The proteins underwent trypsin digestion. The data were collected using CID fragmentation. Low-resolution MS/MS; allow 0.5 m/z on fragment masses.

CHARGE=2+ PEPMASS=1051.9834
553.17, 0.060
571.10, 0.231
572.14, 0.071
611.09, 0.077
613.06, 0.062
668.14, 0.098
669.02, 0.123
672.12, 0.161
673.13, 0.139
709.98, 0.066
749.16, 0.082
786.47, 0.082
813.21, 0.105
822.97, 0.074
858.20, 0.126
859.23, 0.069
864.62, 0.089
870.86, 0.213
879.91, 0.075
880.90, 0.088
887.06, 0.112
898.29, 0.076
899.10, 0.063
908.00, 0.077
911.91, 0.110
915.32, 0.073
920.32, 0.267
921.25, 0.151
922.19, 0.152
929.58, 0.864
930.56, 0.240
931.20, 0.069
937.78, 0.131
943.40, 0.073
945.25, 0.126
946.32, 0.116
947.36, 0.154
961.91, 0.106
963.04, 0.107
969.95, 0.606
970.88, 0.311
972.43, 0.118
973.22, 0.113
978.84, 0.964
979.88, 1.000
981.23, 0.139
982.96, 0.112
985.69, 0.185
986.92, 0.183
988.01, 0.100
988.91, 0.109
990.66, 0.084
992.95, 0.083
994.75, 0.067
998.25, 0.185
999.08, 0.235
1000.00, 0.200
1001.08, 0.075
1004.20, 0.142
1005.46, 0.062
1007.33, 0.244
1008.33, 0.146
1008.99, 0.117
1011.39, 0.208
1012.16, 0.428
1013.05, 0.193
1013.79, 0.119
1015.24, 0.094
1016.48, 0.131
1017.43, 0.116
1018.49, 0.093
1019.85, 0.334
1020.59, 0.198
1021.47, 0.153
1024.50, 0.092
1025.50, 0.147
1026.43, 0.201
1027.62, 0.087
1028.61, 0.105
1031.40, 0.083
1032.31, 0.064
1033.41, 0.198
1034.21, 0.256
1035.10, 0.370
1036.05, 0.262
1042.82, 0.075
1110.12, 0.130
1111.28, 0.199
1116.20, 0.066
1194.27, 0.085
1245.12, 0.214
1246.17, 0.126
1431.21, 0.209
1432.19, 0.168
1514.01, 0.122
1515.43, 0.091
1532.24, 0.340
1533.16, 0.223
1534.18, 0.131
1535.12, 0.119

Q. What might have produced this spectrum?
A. {"LDRPADETM(ox)AEGETPEVVGA": 0.99}

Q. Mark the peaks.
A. 571.10 y6 | 672.12 y7 | 858.20 y9 | 937.78 y18++ | 668.14 b6 | 898.29 b8 | 1116.20 b10 | 1245.12 b11 | 1431.21 b13 | 1532.24 b14 | 929.58 b17++ | 978.84 b18++ | 1042.82 precursor-H2O++ | 572.14 y6 13C | 859.23 y9 13C | 1246.17 b11 13C | 1432.19 b13 13C | 1533.16 b14 13C

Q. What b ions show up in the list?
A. b6, b8, b10, b11, b13, b14, b17 and b18.